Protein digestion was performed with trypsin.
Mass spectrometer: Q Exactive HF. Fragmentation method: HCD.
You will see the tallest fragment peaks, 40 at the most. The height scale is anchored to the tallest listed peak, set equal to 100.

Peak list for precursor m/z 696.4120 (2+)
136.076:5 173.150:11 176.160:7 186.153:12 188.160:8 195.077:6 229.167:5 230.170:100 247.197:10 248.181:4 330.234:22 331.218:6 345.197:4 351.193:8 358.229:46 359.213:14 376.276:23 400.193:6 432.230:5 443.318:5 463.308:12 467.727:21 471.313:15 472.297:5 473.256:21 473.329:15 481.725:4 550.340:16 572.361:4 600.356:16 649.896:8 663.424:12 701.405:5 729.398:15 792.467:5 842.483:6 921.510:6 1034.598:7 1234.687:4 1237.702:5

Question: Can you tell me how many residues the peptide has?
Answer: Residue count: 8.

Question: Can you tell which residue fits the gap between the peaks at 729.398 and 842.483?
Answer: The gap is 113.085, which matches leucine or isoleucine (L/I), residue mass 113.084.

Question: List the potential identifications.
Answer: (tmt)-QLEELSSK(tmt)
Match probability: 99%

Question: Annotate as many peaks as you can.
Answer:
whole tag	230.170
b1	358.229
y1	376.276
a1	330.234
b3	600.356
y3	550.340
b4	729.398
b2	471.313
y2	463.308
y4	663.424
y7	1034.598
b5	842.483
y6	921.510
y5	792.467
a2	443.318
a4	701.405
a3	572.361

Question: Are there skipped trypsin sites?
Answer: None were missed.